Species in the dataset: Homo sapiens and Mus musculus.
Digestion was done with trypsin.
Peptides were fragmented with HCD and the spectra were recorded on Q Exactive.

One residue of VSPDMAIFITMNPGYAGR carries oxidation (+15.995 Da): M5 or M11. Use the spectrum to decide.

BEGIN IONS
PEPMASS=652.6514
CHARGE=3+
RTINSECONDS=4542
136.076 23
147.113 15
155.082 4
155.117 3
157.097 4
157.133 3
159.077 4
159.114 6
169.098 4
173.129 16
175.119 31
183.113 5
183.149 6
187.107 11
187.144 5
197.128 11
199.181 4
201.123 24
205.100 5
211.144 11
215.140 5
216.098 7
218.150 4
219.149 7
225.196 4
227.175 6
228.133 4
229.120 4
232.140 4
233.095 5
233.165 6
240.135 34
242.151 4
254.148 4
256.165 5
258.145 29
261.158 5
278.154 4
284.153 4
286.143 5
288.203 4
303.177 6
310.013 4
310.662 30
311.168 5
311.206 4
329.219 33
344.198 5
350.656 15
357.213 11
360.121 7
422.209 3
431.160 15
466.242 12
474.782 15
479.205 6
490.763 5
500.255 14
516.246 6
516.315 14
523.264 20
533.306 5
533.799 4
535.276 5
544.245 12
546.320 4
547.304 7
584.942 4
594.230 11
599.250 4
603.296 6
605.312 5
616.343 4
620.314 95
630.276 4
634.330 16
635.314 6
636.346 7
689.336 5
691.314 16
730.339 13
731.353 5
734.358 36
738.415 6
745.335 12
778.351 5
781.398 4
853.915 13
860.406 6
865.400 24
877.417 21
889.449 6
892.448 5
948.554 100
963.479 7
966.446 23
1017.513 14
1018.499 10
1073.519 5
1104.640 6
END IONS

The site is M5, and the peptide is written VSPDM(ox)AIFITMNPGYAGR. The site that agrees with y8 at 865.400, b8 at 877.417 and y9 at 966.446 is M5 and not M11.

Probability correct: 99%
Labelled peaks:
ion	m/z
y1	175.119
y2	232.140
y3	303.177
y4	466.242
y5	523.264
y6	620.314
y6++	310.662
y7	734.358
y8	865.400
y9	966.446
b2	187.107
b7	730.339
b8	877.417
y6-NH3	603.296
b2-H2O	169.098
b6-H2O	599.250
b10-H2O	1073.519
a2	159.114
a3	256.165
int(PDM(ox))	360.121
int(PDM(ox)A)	431.160
int(PDM(ox)AI)	544.245
int(PDM(ox)AIF)	691.314
immonium Y	136.076